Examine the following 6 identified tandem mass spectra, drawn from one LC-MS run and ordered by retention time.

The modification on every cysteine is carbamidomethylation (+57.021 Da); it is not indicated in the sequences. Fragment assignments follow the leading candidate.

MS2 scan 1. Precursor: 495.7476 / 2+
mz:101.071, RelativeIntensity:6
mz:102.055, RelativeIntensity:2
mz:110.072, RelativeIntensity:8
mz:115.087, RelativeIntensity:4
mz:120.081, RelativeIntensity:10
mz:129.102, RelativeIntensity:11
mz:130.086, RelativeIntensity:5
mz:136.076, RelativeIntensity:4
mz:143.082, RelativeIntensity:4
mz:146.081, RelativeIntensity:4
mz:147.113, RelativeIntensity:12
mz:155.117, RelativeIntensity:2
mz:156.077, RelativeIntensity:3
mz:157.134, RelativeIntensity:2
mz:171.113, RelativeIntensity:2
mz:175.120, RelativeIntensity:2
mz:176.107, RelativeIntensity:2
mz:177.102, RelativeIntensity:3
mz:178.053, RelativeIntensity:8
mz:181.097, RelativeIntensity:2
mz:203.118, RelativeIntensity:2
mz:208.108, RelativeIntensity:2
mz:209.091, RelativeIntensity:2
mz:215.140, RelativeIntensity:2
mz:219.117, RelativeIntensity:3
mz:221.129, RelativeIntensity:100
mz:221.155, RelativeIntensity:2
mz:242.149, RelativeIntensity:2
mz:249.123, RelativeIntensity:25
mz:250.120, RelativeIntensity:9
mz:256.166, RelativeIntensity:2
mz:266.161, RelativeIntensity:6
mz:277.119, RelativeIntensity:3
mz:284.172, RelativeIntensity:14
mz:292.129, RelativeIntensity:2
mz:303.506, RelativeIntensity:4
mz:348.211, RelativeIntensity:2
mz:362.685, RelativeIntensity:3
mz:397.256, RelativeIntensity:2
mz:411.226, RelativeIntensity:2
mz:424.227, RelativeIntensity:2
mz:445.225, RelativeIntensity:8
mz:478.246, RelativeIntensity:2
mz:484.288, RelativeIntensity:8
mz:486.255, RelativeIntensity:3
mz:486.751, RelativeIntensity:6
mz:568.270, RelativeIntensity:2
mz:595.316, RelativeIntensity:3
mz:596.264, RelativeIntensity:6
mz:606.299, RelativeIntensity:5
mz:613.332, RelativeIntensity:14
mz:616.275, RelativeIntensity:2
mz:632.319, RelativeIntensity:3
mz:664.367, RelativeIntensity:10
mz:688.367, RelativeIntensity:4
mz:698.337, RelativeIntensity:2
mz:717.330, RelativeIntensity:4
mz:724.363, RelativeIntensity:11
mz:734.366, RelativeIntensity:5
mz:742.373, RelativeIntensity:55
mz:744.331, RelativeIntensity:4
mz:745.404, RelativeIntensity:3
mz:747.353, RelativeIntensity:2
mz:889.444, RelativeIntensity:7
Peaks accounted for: 221.13 is a2, 742.37 is y6, 249.12 is b2, 284.17 is y2, 613.33 is y5, 147.11 is y1, 129.10 is y1-H2O, 724.36 is y6-H2O, 120.08 is immonium F, 445.23 is y7²⁺, 110.07 is immonium H, 484.29 is y4, 889.44 is y7, 266.16 is y2-H2O, 130.09 is y1-NH3, 595.32 is y5-H2O, 277.12 is int FE, 362.69 is y6-H2O²⁺, 102.06 is immonium E, 397.26 is y3
Peptide: TFEESIHK
Confidence: 99%
Molecular formula: C44H67N11O15
Error: -1.2 ppm
Share of listed intensity explained: 67%
Order not fixed by the main ion series: none

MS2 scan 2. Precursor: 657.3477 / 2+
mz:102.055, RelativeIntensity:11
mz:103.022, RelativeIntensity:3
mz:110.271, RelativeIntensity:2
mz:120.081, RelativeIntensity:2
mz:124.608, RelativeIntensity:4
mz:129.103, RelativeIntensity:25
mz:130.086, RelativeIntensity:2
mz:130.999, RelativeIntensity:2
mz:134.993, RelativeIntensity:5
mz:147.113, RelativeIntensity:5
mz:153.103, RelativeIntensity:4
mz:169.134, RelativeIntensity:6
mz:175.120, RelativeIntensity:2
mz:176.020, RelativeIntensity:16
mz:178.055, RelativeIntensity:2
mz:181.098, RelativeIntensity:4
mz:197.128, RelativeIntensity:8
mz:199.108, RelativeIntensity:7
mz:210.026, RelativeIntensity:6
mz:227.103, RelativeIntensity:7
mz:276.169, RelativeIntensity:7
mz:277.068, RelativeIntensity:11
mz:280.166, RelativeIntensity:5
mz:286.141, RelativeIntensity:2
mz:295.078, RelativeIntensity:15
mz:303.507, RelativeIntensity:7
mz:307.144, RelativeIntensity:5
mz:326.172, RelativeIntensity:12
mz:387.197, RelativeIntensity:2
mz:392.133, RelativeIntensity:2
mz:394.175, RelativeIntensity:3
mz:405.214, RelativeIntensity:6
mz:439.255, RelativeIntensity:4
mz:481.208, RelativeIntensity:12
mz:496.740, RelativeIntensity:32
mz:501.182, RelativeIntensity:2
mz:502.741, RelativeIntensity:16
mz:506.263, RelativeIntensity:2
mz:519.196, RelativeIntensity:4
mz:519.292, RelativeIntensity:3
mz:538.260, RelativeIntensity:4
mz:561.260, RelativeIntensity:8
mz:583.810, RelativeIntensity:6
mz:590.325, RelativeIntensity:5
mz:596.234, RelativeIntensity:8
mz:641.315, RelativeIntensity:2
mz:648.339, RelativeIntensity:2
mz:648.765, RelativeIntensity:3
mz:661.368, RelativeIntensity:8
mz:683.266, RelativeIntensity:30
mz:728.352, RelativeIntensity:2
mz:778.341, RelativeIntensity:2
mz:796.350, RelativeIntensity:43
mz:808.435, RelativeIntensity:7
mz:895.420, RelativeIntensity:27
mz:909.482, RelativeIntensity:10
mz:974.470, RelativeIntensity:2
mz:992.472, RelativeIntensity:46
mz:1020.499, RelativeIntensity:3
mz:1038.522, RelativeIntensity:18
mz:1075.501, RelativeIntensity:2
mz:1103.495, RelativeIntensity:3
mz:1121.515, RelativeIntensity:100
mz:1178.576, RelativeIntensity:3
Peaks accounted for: 1038.52 is b10, 102.06 is immonium E, 909.48 is y9, 661.37 is y7, 808.44 is y8, 276.17 is b2, 405.21 is b3, 583.81 is y11²⁺, 590.33 is y6, 519.29 is y5, 1020.50 is b10-H2O, 120.08 is immonium F, 648.34 is p-H2O²⁺, 387.20 is b3-H2O, 175.12 is y1, 506.26 is b4
Peptide: FKETFAAAATTR
Confidence: 90%
Molecular formula: C59H92N16O18
Error: +2.5 ppm
Share of listed intensity explained: 15%
Order not fixed by the main ion series: A8-T10

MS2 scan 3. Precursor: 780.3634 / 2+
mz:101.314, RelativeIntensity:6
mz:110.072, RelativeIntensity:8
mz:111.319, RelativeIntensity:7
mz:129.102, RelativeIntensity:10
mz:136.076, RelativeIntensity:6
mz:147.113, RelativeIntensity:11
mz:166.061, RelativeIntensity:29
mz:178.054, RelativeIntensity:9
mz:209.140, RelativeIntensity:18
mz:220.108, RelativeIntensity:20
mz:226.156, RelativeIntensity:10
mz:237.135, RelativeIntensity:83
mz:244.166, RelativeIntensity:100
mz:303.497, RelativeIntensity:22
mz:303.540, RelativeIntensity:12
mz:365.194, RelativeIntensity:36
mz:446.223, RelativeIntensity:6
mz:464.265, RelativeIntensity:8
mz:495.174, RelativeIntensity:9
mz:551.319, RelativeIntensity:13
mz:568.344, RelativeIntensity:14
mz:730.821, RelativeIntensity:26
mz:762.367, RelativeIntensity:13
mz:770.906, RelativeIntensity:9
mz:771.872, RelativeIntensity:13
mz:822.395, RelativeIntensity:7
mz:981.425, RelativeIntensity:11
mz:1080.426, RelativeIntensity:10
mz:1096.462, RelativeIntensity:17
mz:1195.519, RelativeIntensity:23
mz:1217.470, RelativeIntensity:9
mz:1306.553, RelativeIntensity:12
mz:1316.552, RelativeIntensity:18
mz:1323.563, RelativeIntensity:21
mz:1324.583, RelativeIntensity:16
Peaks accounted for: 244.17 is y2, 237.14 is b2, 365.19 is b3, 730.82 is y12²⁺, 1195.52 is y10, 1323.56 is y11, 209.14 is a2, 1316.55 is b11, 1096.46 is y9, 1306.55 is y11-NH3, 981.43 is y8, 147.11 is y1, 129.10 is y1-H2O, 226.16 is y2-H2O, 495.17 is int YESD, 110.07 is immonium H, 464.27 is b4, 822.40 is b7, 136.08 is immonium Y, 446.22 is y4
Peptide: VHQVDGWYESDPK
Confidence: 99%
Molecular formula: C70H98N18O23
Error: +4.5 ppm
Share of listed intensity explained: 68%
Order not fixed by the main ion series: G6-W7, Y8-E9, S10-D11

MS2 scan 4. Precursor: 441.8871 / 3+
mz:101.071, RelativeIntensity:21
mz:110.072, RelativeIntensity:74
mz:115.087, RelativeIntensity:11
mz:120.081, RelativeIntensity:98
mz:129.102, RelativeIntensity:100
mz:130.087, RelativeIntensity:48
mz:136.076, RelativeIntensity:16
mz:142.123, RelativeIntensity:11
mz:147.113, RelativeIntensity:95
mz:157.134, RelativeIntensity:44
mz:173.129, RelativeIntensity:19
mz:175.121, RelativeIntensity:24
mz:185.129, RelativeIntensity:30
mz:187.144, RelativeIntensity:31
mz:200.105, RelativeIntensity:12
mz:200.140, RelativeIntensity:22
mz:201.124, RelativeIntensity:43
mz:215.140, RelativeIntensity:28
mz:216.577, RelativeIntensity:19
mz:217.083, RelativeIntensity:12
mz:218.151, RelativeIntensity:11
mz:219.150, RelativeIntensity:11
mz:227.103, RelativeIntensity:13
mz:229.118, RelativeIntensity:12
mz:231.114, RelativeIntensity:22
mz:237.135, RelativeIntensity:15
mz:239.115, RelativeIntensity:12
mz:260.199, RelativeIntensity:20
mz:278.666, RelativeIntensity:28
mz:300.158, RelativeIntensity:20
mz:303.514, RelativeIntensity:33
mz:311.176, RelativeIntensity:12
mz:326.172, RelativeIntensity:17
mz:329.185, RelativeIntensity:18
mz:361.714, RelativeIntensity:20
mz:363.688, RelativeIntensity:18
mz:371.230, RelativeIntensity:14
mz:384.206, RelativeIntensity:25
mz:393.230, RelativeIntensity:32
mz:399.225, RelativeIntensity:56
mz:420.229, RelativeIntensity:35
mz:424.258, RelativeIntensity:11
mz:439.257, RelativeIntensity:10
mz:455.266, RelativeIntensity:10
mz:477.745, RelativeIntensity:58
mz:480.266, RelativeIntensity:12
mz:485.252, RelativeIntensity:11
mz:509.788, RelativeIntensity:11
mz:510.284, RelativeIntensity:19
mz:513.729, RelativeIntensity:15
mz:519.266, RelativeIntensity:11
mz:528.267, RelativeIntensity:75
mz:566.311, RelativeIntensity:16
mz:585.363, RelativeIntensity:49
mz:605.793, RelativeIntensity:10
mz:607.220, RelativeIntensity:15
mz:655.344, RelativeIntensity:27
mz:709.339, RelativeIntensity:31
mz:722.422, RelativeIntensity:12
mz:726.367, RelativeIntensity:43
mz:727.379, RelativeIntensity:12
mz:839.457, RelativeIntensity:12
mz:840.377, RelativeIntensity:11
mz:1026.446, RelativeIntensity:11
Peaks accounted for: 110.07 is immonium H, 157.13 is a2, 709.34 is y7, 185.13 is b2, 175.12 is y1, 513.73 is y10²⁺, 480.27 is y4, 1026.45 is y10, 840.38 is y8, 605.79 is y12²⁺
Peptide: IAIDAMGGDHAPR
Confidence: 99%
Molecular formula: C55H90N18O18S
Error: -0.5 ppm
Share of listed intensity explained: 16%
Order not fixed by the main ion series: D4-A5, G7-D9, H10-P12
Probable co-eluting peptide: FVHTVAAQSVHPEVLK/4 at m/z 441.25, with 147.11 is y1, 260.20 is y2, 384.21 is b3, 485.25 is b4, 585.36 is y5, 722.42 is y6

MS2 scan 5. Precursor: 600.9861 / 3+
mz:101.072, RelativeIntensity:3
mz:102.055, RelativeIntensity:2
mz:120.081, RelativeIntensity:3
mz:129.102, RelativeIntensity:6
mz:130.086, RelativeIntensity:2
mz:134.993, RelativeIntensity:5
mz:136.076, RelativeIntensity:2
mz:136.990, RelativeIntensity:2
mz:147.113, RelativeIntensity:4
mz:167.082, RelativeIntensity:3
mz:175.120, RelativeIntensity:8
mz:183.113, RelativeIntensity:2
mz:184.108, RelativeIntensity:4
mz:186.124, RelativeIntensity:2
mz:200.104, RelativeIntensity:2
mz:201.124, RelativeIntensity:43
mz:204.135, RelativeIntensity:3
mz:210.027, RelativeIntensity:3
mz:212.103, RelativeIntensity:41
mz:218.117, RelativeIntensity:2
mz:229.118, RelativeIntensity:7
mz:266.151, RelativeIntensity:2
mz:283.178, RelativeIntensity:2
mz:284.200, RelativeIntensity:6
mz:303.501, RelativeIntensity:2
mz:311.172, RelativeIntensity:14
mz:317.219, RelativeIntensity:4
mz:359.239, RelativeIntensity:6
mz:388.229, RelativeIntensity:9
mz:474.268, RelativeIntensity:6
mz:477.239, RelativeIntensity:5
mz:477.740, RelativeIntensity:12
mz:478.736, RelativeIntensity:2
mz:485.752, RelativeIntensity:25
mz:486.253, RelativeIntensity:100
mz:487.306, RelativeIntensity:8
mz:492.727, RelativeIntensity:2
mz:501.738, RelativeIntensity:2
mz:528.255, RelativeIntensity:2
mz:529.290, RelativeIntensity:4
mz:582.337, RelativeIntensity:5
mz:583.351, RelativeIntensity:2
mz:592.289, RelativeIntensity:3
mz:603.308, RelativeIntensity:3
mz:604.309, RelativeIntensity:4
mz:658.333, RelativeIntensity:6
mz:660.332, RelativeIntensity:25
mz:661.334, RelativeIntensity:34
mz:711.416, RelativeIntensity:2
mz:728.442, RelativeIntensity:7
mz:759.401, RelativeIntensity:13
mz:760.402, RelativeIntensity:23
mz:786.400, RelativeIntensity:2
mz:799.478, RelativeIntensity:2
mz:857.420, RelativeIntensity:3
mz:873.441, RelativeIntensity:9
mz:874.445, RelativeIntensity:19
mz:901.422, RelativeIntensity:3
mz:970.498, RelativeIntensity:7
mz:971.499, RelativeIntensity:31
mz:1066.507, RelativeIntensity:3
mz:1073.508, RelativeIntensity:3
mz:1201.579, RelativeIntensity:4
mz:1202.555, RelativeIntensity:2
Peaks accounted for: 388.23 is y4, 175.12 is y1, 487.31 is y5, 728.44 is y7, 658.33 is b5, 1201.58 is b10, 529.29 is b4, 592.29 is b10-H2O²⁺, 901.42 is b7, 101.07 is immonium Q, 1073.51 is b9, 799.48 is y8, 786.40 is b6, 501.74 is b8²⁺, 528.26 is b9-H2O²⁺, 711.42 is y7-NH3, 102.06 is immonium E, 492.73 is b8-H2O²⁺, 583.35 is y6-NH3
Peptide: RMQIEQDTAQIVGGVR
Confidence: 90%
Molecular formula: C74H129N25O25S
Error: +2.9 ppm
Share of listed intensity explained: 13%
Order not fixed by the main ion series: R1-I4, G13-V15
Probable co-eluting peptide: DIPNVGEDALR/2 at m/z 599.81, with 229.12 is b2, 359.24 is y3, 474.27 is y4, 603.31 is y5, 660.33 is y6, 759.40 is y7, 873.44 is y8, 970.50 is y9

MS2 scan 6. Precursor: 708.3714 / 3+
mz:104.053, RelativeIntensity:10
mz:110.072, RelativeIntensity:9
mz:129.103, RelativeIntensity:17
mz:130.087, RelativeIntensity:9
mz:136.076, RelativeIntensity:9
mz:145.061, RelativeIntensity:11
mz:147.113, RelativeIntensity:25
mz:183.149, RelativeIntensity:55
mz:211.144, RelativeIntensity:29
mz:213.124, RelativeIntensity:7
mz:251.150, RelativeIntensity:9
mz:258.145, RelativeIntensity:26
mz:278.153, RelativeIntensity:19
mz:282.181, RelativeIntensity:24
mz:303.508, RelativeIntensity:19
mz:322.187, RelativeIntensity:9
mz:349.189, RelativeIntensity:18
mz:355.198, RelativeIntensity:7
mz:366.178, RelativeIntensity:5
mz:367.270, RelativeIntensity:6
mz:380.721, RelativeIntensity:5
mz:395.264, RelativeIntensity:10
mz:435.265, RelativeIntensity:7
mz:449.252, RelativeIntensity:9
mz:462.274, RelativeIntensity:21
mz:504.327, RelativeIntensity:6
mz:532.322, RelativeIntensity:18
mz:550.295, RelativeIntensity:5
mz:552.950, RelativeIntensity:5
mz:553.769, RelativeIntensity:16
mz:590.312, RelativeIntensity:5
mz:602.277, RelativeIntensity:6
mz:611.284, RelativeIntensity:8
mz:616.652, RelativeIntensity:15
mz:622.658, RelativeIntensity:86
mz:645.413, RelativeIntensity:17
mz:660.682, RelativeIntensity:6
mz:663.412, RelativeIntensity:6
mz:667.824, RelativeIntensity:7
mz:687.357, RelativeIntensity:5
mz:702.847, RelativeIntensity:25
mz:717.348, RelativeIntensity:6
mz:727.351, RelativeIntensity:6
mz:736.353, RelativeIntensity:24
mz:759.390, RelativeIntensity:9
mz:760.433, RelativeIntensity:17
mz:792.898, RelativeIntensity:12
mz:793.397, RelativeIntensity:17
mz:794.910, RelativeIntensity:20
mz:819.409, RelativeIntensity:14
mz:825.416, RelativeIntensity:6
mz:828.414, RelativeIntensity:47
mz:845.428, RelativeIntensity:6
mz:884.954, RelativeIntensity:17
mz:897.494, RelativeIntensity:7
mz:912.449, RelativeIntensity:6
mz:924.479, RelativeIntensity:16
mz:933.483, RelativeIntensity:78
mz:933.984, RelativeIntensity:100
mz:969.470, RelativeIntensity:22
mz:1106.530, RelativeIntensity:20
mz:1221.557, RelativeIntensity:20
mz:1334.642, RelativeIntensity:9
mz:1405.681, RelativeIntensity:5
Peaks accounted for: 933.98 is y17²⁺ M+1, 622.66 is y17³⁺, 933.48 is y17²⁺, 183.15 is int LP-CO, 828.41 is y15²⁺, 211.14 is int LP, 258.15 is b3, 147.11 is y1, 282.18 is int PIA, 736.35 is y13²⁺, 969.47 is y9, 462.27 is y4, 1106.53 is y10, 1221.56 is y11, 278.15 is y2, 532.32 is int PIALH, 349.19 is y3, 793.40 is y14²⁺ M+1, 645.41 is int PIALHL, 884.95 is y16²⁺, 129.10 is y1-H2O, 553.77 is y10²⁺, 924.48 is y17-H2O²⁺, 819.41 is y15-H2O²⁺, 792.90 is y14²⁺, 145.06 is b2, 395.26 is int LPIA, 104.05 is immonium M, 251.15 is int LH, 322.19 is int ALH, 1334.64 is y12, 130.09 is y1-NH3, 110.07 is immonium H, 611.28 is y11²⁺, 667.82 is y12²⁺, 355.20 is b4, 912.45 is y8, 825.42 is y7, 727.35 is y13-H2O²⁺, 602.28 is y11-H2O²⁺, 366.18 is int HLD
Peptide: SGLPIALHLDHGSTFDIAMK
Confidence: 99%
Molecular formula: C95H151N25O28S
Error: +2.0 ppm
Share of listed intensity explained: 81%
Order not fixed by the main ion series: S1-G2, T14-D16

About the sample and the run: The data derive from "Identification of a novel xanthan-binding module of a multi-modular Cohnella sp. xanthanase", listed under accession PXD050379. The sample material stems from Cohnella sp. Conditions of this sample: strain: 56 VKM B-36720; genome: JAZDQE000000000; material: culture supernatant (secretome); extract: in-gel tryptic digest. Peptides were produced with trypsin as the protease. For these measurements the instrument was Q Exactive HF and fragmentation was done by HCD.